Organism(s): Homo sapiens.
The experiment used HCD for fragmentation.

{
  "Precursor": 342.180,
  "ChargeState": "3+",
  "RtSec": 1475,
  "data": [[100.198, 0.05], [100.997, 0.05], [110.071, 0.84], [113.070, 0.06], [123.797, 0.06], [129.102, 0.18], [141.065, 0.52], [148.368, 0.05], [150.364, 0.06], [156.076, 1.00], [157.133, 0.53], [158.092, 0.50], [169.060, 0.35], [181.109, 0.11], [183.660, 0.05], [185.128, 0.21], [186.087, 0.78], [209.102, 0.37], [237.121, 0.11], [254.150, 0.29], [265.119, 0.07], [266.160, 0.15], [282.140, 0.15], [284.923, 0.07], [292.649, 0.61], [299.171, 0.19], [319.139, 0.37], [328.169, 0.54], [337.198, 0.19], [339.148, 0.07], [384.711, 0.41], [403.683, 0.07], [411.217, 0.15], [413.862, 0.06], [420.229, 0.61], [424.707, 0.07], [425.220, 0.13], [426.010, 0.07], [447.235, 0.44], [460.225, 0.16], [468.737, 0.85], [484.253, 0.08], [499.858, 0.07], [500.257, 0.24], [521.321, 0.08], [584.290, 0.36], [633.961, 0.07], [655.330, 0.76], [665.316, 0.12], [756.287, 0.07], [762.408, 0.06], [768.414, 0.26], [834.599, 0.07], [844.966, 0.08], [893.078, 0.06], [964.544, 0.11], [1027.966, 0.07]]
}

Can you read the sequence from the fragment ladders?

With a charge of 3+, the precursor at m/z 342.180 amounts to 1023.518 Da as a neutral molecule.

From a start of water plus a proton (19.018), the y ions read from the C-terminal end:
y1 156.076: +137.058 = H
y2 319.139: +163.063 = Y
y3 447.235: +128.096 = K
y4 584.290: +137.055 = H
y5 655.330: +71.040 = A
y6 768.414: +113.084 = L/I
Step from the final y ion to the whole peptide (MH+): 256.11 = tentatively Q + Q

Putting the steps together: <256.11>LAHKYH. This is not a full sequence. Any L could be I.

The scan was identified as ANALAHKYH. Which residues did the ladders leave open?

ANA accounts for the 256.11 gap (calc. 256.117).
Total: 1023.525 Da calculated, 1023.518 Da from the precursor.

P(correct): 99%
Interpreted peaks: H immonium at 110.071, y1 at 156.076, int AL-28 at 157.133, a2 at 158.092, b2-17 at 169.060, int AH-28 at 181.109, int AL at 185.128, b2 at 186.087, int AH at 209.102, int HK at 266.160, y4^2 at 292.649, int NAL at 299.171, y2 at 319.139, y5^2 at 328.169, int AHK at 337.198, y6^2 at 384.711, y7^2 at 420.229, y3 at 447.235, y8-17^2 at 468.737, int AHKY at 500.257, y4 at 584.290, y5 at 655.330, y6 at 768.414